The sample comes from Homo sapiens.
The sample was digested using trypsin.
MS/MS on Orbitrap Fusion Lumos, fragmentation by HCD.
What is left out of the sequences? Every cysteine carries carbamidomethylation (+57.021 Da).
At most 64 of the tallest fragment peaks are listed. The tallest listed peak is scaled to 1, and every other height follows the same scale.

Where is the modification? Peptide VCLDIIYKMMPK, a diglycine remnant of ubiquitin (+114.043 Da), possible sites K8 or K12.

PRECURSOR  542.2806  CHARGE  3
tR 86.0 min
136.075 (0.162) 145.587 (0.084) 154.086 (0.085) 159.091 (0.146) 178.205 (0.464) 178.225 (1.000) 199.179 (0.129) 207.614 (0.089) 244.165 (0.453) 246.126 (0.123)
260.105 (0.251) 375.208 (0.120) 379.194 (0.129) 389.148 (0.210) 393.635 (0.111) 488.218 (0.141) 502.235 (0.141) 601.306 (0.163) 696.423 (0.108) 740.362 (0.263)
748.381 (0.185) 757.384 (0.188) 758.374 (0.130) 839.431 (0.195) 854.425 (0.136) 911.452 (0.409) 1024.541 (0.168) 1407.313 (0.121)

Position of the modification: K8. Written out: VCLDIIYK[+114.0429]MMPK. Ion evidence (y2 at 244.165 and y3 at 375.208) fits K8, not K12.

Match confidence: very high
Peak annotations: 244.165 y2, 911.452 y6, 260.105 b2, 389.148 int CLD, 748.381 y5, 1024.541 y7, 601.306 b5, 136.075 imm(Y), 502.235 int CLDI, 488.218 b4, 375.208 y3